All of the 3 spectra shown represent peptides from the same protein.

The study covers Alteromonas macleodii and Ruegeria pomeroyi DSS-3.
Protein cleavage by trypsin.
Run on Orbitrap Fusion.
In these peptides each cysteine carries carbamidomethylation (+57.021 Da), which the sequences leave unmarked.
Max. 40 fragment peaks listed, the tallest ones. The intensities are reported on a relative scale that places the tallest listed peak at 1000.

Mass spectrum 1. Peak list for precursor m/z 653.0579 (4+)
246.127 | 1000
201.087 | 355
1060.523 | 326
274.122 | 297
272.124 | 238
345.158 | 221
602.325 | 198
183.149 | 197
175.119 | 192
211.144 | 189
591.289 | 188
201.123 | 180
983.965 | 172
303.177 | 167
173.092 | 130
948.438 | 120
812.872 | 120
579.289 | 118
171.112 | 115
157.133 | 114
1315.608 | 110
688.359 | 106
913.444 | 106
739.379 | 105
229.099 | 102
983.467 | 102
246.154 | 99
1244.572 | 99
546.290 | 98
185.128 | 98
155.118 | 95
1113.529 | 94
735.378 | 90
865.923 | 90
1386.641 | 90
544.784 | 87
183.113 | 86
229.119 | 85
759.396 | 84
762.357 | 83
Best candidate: CLAEAVANGVTHAAMEASSHGLEQR (very strong, 99%)
Assignments:
int. LA-CO 157.13
int. AV 171.11
int. AE-CO 173.09
y1 175.12
int. VT-H2O 183.11
int. LA 185.13
int. AE 201.09
int. VT 201.12
a2 246.13
int. AEA 272.12
b2 274.12
y2 303.18
b3 345.16
y5 602.33
y6 739.38
y14^2 762.36
y15^2 812.87
y8 913.44
y19^2 983.47
y19^2 M+1 983.97
y10 1113.53
y11 1244.57
y12 1315.61
y13 1386.64

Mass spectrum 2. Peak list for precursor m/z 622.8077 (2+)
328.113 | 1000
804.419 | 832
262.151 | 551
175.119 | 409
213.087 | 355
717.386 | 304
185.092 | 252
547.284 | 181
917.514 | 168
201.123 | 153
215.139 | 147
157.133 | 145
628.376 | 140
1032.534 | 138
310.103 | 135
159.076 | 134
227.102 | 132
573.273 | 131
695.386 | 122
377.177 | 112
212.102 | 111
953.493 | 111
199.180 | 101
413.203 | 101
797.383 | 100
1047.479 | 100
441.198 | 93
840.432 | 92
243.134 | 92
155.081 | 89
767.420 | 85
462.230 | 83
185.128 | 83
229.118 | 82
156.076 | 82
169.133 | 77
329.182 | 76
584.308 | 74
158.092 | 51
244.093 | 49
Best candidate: DPDISGLAVDSR (very strong, 99%)
Assignments:
int. LA-CO 157.13
y1-NH3 158.09
y1 175.12
a2 185.09
int. LA 185.13
int. IS 201.12
b2 213.09
int. DI 229.12
y2 262.15
b3-H2O 310.10
b3 328.11
int. SGLA 329.18
y3 377.18
a4 413.20
b4 441.20
y5 547.28
y7 717.39
y8 804.42
y10 1032.53

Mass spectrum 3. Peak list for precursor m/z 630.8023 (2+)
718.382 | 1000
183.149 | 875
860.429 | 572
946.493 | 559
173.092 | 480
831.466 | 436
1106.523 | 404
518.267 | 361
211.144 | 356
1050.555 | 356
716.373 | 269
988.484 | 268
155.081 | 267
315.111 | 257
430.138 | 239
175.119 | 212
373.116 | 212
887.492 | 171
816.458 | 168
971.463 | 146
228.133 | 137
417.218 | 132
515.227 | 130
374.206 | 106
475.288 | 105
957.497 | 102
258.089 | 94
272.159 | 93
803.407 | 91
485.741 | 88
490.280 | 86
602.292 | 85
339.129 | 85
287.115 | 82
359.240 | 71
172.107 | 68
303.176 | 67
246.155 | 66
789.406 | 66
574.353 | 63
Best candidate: GPCDLSLTNQR (very strong, 99%)
Assignments:
b2 155.08
y1 175.12
int. PC 258.09
a3 287.12
y2 303.18
b3 315.11
int. PCD 373.12
y3 417.22
b4 430.14
y4 518.27
y10^2 602.29
y6 718.38
y7 831.47
y8 946.49
y9 1106.52

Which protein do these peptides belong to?
UDP-N-acetylmuramoyl-L-alanyl-D-glutamate--2,6-diaminopimelate ligase (murE, Q5LU76, Ruegeria pomeroyi).

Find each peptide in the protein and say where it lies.
DPDISGLAVDSR (20-31), CLAEAVANGVTHAAMEASSHGLEQR (166-190), GPCDLSLTNQR (266-276).

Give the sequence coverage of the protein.
48 out of 493 residues (10%).